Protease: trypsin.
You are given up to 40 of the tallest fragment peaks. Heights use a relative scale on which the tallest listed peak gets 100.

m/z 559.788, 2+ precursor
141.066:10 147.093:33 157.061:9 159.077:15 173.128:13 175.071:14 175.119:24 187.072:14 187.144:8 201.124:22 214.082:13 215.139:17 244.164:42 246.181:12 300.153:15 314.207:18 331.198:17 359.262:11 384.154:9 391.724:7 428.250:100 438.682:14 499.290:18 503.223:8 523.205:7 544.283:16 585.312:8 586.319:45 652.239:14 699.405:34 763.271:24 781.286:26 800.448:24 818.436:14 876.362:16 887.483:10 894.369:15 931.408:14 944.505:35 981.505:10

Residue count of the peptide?
12 residues long.

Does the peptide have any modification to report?
No reportable modification.

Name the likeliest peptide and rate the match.
SSGSTLSAPPSK, probability 0.99

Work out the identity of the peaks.
141.066 is internal SA-H2O | 157.061 is b2-H2O | 159.077 is internal SA | 173.128 is internal LS-CO | 175.071 is b2 | 187.144 is internal TL-CO | 201.124 is internal LS | 214.082 is b3-H2O | 215.139 is internal TL | 331.198 is y3 | 391.724 is y8-H2O²⁺ | 428.250 is y4 | 499.290 is y5 | 586.319 is y6 | 699.405 is y7 | 800.448 is y8 | 887.483 is y9 | 944.505 is y10

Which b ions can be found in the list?
b2.

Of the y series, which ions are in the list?
y3, y4, y5, y6, y7, y8, y9 and y10.